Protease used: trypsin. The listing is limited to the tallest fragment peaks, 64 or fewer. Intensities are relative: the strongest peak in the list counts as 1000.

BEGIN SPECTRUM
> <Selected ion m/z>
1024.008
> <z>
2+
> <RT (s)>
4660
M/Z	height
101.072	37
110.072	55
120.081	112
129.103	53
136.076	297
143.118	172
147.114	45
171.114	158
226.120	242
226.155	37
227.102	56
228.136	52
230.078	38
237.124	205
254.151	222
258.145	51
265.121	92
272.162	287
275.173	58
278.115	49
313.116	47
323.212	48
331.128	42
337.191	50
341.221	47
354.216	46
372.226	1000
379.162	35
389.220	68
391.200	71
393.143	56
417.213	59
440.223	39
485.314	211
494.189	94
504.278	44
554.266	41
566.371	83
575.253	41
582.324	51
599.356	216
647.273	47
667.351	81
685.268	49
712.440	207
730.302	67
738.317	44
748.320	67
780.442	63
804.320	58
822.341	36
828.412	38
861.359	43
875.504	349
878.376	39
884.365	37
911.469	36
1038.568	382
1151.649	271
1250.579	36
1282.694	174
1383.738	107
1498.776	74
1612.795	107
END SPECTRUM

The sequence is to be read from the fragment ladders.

The precursor's neutral mass is 2046.001 Da, given m/z 1024.008 and charge 2+.

y series | from C-terminus | start H2O + H+ (19.018):
y1 147.114: +128.096 = K
y2 275.173: +128.059 = Q
y3 372.226: +97.053 = P
y4 485.314: +113.088 = L/I
y5 599.356: +114.042 = N
y6 712.440: +113.084 = L/I
y7 875.504: +163.064 = Y
y8 1038.568: +163.064 = Y
y9 1151.649: +113.081 = L/I
y10 1282.694: +131.045 = M
y11 1383.738: +101.044 = T
y12 1498.776: +115.038 = D
Going from the last y ion to the whole peptide (MH+): 548.23 = a stretch that the mass alone does not identify

b ladder (N-terminus first), start = proton (1.007):
b2 171.114: +170.107 = a gap that fits A + V, or G + L/I (order open)
b3 272.162: +101.048 = T

Given the precursor mass, the b ion at 272.162 and the y ion at 1498.776 break bonds that are 277.08 apart: a gap that fits C(+45.99) + K (order open)

These steps get as far as <170.107>T<277.08>DTMLYYLNLPQK, leaving the gaps open. Each L may be isoleucine.

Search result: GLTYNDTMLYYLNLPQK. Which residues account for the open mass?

170.107 Da is GL, whose residues add up to 170.106.
277.08 Da is YN, whose residues add up to 277.106.
Calculated mass 2046.013 Da; observed 2046.001 Da.

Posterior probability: 0.90
Fragment assignments:
m/z 101.072: Q immonium
m/z 129.103: y(1)-H2O
m/z 136.076: Y immonium
m/z 143.118: a(2)
m/z 147.114: y(1)
m/z 171.114: b(2)
m/z 226.120: internal PQ
m/z 228.136: internal LN
m/z 230.078: internal ND
m/z 237.124: internal TY-CO
m/z 254.151: b(3)-H2O
m/z 258.145: y(2)-NH3
m/z 265.121: internal TY
m/z 272.162: b(3)
m/z 275.173: y(2)
m/z 278.115: internal YN
m/z 313.116: internal NDT-H2O
m/z 331.128: internal NDT
m/z 341.221: internal LNL
m/z 354.216: y(3)-H2O
m/z 372.226: y(3)
m/z 379.162: internal TYN
m/z 391.200: internal YLN
m/z 393.143: internal YND
m/z 417.213: b(4)-H2O
m/z 440.223: internal LYY
m/z 485.314: y(4)
m/z 494.189: internal TYND
m/z 554.266: internal YYLN
m/z 582.324: y(5)-NH3
m/z 599.356: y(5)
m/z 647.273: b(6)-NH3
m/z 712.440: y(6)
m/z 748.320: b(7)-NH3
m/z 875.504: y(7)
m/z 878.376: b(8)-H2O
m/z 1038.568: y(8)
m/z 1151.649: y(9)
m/z 1282.694: y(10)
m/z 1383.738: y(11)
m/z 1498.776: y(12)